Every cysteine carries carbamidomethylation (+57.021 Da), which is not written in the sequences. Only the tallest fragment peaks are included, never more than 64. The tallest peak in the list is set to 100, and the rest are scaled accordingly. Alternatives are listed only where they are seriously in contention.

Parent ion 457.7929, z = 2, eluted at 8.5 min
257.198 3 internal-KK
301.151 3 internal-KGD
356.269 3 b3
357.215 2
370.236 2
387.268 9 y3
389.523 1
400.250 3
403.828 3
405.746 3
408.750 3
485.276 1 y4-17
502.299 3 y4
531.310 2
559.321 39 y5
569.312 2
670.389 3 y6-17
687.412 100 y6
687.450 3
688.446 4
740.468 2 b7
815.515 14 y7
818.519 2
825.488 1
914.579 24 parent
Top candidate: VKKGDVLR
ID confidence: almost certain
Calculated mass: 913.5709 Da
Intensity explained: 86%
Cleavages seen: 6 of 7
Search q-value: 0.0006
Protein match: Large ribosomal subunit protein uL14 (rplN, B8H4E4)
Protein positions: 52-59
Species: Caulobacter vibrioides
Measured neutral mass: 913.571 Da
Order taken from the database: V6-L7

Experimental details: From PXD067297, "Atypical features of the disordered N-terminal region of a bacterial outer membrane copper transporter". The sample is from Caulobacter vibrioides NA1000. Experimental condition: strain: NA1000; medium: PYE. Digestion: trypsin. Acquisition instrument: timsTOF Pro.